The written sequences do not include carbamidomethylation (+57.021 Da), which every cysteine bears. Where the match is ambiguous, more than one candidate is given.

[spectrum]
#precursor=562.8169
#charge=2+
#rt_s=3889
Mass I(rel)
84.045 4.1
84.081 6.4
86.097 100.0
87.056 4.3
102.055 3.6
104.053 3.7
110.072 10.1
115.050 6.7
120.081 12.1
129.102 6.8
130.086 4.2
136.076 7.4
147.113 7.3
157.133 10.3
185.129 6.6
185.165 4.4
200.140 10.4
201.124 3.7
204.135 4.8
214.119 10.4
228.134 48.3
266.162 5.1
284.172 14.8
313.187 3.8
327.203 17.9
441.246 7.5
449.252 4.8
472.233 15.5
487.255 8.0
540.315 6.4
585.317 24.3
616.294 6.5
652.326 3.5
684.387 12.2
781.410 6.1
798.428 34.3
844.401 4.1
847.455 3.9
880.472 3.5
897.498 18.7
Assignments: [(86.097, "L/I immonium"), (228.134, "b2"), (798.428, "y7"), (585.317, "y5"), (897.498, "y8"), (327.203, "b3"), (472.233, "y4"), (284.172, "y2"), (684.387, "y6"), (200.140, "a2"), (214.119, "int VN"), (110.072, "H immonium"), (441.246, "b4"), (147.113, "y1"), (129.102, "y1-H2O"), (115.050, "b1"), (540.315, "b5"), (84.081, "K-NH3 immonium"), (781.410, "y7-NH3"), (266.162, "y2-H2O"), (449.252, "y8 2+"), (87.056, "a1"), (130.086, "y1-NH3"), (313.187, "int VNV"), (104.053, "M immonium"), (880.472, "y8-NH3")]
Potential peptides:
1) (carb)-AIVNVIGMHK: near certain
Molecular formula: C49H85N15O13S
Calculated mass: 1123.6172 Da
Precursor error: +1.8 ppm
Share of listed intensity explained: 83%
Protein match: Splicing factor 3B subunit 1 (SF3B1, O75533)
Location: 999-1008
Taxon: Homo sapiens
Measured neutral mass: 1123.619 Da

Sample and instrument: Biological source: Homo sapiens. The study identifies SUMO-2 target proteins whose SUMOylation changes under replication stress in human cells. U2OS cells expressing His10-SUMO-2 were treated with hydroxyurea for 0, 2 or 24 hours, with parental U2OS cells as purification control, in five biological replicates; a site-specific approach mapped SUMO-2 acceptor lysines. Sample conditions: strain: U2OS; treatment: untreated; time: 0 h; extract: His10-SUMO-2 conjugate purification (denaturing). The sample was digested using trypsin. Fragmentation by HCD.